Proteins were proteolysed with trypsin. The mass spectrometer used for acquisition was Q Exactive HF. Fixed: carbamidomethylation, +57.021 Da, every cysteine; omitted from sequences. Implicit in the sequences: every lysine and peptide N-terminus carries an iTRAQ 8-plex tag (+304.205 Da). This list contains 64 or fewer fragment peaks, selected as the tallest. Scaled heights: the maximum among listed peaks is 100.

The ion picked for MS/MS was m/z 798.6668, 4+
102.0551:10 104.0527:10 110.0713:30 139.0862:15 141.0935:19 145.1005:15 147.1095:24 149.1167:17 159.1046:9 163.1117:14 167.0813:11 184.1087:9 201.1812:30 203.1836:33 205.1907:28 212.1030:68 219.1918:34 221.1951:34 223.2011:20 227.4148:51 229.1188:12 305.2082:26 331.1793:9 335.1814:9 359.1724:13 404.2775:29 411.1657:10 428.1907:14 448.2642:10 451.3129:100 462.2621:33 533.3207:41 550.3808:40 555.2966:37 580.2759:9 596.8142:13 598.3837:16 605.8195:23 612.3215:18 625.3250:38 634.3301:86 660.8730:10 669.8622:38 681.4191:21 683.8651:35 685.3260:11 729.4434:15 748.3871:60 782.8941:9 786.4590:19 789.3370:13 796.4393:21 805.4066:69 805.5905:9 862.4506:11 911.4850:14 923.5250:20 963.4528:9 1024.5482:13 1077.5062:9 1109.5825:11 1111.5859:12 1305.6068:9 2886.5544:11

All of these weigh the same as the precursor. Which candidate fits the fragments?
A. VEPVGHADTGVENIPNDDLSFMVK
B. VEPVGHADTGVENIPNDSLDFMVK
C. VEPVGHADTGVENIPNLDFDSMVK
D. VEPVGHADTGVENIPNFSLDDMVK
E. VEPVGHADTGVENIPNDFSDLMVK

D
The number of matched b and y ions is 16 for A, 16 for B, 16 for C, 20 for D and 16 for E.

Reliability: 99%
Matched peaks: {"y1": 451.31, "y2": 550.38, "y3": 681.42, "y4": 796.44, "y5": 911.49, "y6": 1024.55, "y7": 1111.59, "b1": 404.28, "b2": 533.32, "b4": 729.44, "b5": 786.46, "b6": 923.53, "b6^2": 462.26, "b8": 1109.58, "b8^2": 555.30, "b9^2": 605.82, "b10^2": 634.33, "b11^2": 683.87, "b12^2": 748.39, "b13^2": 805.41, "b9-H2O^2": 596.81, "b10-H2O^2": 625.33, "int PN-CO": 184.11, "int PN": 212.10, "int VE": 229.12, "int PNF": 359.17, "imm. E": 102.06, "imm. M": 104.05, "imm. H": 110.07, "whole tag": 305.21}